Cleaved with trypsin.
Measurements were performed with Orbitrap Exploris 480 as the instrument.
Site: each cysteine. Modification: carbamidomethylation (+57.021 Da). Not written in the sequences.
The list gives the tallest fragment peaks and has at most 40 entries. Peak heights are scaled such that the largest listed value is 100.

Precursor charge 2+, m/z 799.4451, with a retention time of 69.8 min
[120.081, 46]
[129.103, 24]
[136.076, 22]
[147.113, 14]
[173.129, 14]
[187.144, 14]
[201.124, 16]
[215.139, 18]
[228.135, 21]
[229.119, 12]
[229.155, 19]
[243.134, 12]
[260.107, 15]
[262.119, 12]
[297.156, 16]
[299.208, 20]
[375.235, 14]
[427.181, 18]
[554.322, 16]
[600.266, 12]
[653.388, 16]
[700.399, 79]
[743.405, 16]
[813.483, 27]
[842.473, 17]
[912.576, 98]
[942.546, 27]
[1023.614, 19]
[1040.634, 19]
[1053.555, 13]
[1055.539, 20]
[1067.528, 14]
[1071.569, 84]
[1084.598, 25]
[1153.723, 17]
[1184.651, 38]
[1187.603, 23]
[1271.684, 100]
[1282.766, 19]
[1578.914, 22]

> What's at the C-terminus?
Arginine, symbol R.

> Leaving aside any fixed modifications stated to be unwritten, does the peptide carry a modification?
None to report.

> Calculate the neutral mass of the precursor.
A neutral mass of 1596.876 Da follows from (m/z − 1.00728) × 2.

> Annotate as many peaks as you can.
- y_3 +SLR, 375.235
- y_6 +PLD, 700.399
- y_7 +I, 813.483
- y_9 +EE, 1071.569
- y_10 +I, 1184.651
- y_11 +S, 1271.684
- b_3 +IGG, 228.135
- y_9-H2O, 1053.555

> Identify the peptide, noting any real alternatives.
IGGVSIEEIPLDSLR, 99%
Apparently also in the isolation window: QSVELQPETLLVLK (2+), giving y_1 147.113, y_8 912.576, y_9 1040.634, y_10 1153.723, y_11 1282.766